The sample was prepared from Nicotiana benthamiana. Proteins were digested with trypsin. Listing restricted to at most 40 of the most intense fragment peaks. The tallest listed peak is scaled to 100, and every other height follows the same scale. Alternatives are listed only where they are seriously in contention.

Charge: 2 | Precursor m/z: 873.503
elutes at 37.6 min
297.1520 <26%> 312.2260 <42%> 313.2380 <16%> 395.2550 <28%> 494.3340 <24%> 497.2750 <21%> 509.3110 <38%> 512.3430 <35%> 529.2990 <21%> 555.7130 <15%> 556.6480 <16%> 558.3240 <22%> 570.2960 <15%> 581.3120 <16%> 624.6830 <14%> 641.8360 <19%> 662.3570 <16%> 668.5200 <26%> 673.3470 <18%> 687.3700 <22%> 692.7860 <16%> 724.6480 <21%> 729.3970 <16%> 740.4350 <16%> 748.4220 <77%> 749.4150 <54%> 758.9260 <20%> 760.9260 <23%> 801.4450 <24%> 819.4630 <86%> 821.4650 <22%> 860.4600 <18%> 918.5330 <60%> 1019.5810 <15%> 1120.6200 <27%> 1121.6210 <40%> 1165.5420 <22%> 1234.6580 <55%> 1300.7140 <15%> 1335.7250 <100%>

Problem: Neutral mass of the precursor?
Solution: Applying (m/z − 1.00728) × 2 yields 1744.991 Da.

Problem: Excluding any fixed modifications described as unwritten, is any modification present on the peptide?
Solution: No reportable modification.

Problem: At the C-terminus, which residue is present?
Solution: Lysine [K].

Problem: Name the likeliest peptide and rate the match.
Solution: VLVVTNTTVAPLYLDK
Confidence: 99%

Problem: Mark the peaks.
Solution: 312.2260 is b3; 494.3340 is b5-H2O; 512.3430 is b5; 748.4220 is y6; 758.9260 is y14-NH3^2; 801.4450 is y7-H2O; 819.4630 is y7; 918.5330 is y8; 1019.5810 is y9; 1120.6200 is y10; 1234.6580 is y11; 1335.7250 is y12

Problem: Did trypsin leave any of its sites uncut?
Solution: None were missed.